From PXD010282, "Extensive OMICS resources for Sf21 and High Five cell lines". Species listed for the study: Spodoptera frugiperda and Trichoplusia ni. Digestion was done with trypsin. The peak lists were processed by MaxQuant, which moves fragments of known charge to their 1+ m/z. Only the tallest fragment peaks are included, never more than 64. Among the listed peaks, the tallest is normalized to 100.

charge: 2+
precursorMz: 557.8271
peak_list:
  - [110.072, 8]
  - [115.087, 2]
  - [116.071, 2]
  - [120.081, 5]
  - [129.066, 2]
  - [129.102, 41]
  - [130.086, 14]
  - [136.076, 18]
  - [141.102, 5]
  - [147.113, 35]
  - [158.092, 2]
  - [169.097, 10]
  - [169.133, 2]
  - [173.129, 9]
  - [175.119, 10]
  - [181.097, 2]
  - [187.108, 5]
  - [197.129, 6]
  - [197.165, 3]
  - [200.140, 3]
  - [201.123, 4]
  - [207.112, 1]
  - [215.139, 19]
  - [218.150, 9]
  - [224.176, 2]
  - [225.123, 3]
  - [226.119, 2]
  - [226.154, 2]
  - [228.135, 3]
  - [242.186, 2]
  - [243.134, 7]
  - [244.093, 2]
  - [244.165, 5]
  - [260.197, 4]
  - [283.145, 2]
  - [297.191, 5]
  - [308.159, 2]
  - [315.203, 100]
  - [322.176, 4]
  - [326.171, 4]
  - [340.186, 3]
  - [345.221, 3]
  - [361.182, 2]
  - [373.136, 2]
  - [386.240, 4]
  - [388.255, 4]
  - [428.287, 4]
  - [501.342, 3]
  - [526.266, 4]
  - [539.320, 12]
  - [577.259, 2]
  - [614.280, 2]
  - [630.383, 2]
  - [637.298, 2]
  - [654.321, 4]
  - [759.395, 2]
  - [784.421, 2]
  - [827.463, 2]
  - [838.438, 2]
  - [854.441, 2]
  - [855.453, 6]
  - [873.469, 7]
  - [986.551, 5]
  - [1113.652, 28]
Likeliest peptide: KLNEELGAIK
Est. probability: 0.99
Modified residues: none
Formula: C49H87N13O16
Calculated monoisotopic mass: 1113.6394 Da
Taxon: Spodoptera frugiperda
Precursor neutral mass: 1113.640 Da
Fragment assignments: 147.113 = y(1), 260.197 = y(2), 388.255 = y(4), 501.342 = y(5), 630.383 = y(6), 873.469 = y(8), 986.551 = y(9), 242.186 = b(2), 784.421 = b(7), 855.453 = b(8), 129.102 = y(1)-H2O, 130.086 = y(1)-NH3, 224.176 = b(2)-H2O, 838.438 = b(8)-NH3, 827.463 = a(8)